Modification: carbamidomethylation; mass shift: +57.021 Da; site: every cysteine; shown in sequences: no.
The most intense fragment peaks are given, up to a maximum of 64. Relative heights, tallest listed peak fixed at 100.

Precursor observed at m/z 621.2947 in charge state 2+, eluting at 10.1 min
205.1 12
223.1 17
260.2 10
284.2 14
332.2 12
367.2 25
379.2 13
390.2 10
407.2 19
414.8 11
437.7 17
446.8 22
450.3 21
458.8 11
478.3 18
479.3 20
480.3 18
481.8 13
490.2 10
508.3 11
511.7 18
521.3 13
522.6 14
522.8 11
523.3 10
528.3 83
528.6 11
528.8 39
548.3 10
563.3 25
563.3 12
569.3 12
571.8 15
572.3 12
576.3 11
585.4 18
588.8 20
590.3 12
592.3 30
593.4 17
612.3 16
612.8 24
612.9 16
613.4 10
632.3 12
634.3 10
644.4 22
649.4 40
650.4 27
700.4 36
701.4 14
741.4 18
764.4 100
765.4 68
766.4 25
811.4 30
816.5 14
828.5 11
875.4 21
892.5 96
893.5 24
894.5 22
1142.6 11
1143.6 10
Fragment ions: y4 479.3; y5 592.3; y6 649.4; y7 764.4; y8 892.5; y8(2+) 446.8; y9(2+) 528.3; y10 1142.6; y10(2+) 571.8; b4 478.3; y8-17 875.4; b3-18 332.2; b5-17 576.3; a4 450.3; b6-18 or y6-17 632.3; precursor-18(2+) 612.3; y8 M+1 893.5
What it could be:
1. VSYQDGLNM[Oxidation]AK	confident
Error: -0.8 ppm
Bond coverage: 7 of 10
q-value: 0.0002
Protein: Ras-like protein 2 (RAS2, P01120)
Taxon: Saccharomyces cerevisiae
Measured neutral mass: 1240.575 Da

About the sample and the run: Taxonomy: Saccharomyces cerevisiae. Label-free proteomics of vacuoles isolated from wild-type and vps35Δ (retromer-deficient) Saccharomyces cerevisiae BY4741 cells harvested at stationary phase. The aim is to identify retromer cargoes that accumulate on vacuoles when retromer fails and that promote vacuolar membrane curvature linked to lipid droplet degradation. Recorded for this sample: strain: BY4741; material: isolated vacuoles; genotype: wild type; time: stationary phase. The protease used was trypsin. Fragment m/z values are accurate only to about 0.5.